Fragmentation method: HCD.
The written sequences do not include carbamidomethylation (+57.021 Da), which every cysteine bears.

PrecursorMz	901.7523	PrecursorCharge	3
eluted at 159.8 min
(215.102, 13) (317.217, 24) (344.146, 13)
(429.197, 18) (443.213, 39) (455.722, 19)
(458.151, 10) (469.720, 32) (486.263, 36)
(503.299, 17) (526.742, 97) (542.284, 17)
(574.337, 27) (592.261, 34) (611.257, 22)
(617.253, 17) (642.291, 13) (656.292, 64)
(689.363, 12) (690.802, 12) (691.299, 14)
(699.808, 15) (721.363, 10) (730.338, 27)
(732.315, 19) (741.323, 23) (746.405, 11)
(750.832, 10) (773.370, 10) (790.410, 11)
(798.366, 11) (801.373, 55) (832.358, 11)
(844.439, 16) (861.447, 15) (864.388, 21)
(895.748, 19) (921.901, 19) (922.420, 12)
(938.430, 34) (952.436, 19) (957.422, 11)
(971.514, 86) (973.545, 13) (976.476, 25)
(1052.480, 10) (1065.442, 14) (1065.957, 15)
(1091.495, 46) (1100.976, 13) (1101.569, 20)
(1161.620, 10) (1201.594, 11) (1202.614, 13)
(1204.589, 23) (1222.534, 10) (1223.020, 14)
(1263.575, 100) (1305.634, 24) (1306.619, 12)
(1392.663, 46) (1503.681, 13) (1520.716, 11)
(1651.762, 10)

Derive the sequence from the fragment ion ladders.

Taking the precursor at m/z 901.7523 with its charge of 3+, we get a neutral mass of 2702.235 Da.

y ladder (C-terminus first), start = water + proton (19.018):
y(n) 317.217: +298.199 = a stretch of undetermined residues
y(n) 503.299: +186.082 = W
y(n) 574.337: +71.038 = A
y(n) 689.363: +115.026 = D
y(n) 790.410: +101.047 = T
y(n) 861.447: +71.037 = A
y(n) 976.476: +115.029 = D
y(n) 1091.495: +115.019 = D
y(n) 1204.589: +113.094 = L/I
y(n) 1305.634: +101.045 = T
y(n) 1392.663: +87.029 = S
y(n) 1520.716: +128.053 = Q
y(n) 1651.762: +131.046 = M
Delta (MH+ - last y): 1051.48 = a stretch of undetermined residues

Start at 1.007 (a proton) and follow the b series from the N-terminus:
b(n) 617.253: +616.246 = a stretch of undetermined residues
b(n) 730.338: +113.085 = L/I
b(n) 801.373: +71.035 = A
b(n) 938.430: +137.057 = H
b(n) 1052.480: +114.050 = N

These steps get as far as {616.246}LAHNMQSTLDDATDAW{298.199}, leaving the gaps open. Any L could be I.

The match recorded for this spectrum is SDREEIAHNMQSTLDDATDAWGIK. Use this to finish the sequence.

616.246 Da is SDREE, whose residues add up to 616.245.
298.199 Da is GIK, whose residues add up to 298.200.
The peptide's calculated mass is 2702.224 Da.

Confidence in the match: 99%
Explained peaks: 317.22 = y3; 344.15 = internal LDD; 443.21 = internal EEIA; 469.72 = b8^2; 503.30 = y4; 526.74 = b9^2; 574.34 = y5; 592.26 = b10^2; 617.25 = b5; 656.29 = b11^2; 689.36 = y6; 690.80 = b12-H2O^2; 691.30 = b12-NH3^2; 699.81 = b12^2; 730.34 = b6; 741.32 = b13-H2O^2; 790.41 = y7; 798.37 = b14-NH3^2; 801.37 = b7; 861.45 = y8; 864.39 = b15^2; 895.75 = parent-H2O^3; 921.90 = b16^2; 938.43 = b8; 957.42 = b17^2; 976.48 = y9; 1052.48 = b9; 1091.50 = y10; 1100.98 = b20^2; 1204.59 = y11; 1222.53 = b22^2; 1305.63 = y12; 1392.66 = y13; 1520.72 = y14; 1651.76 = y15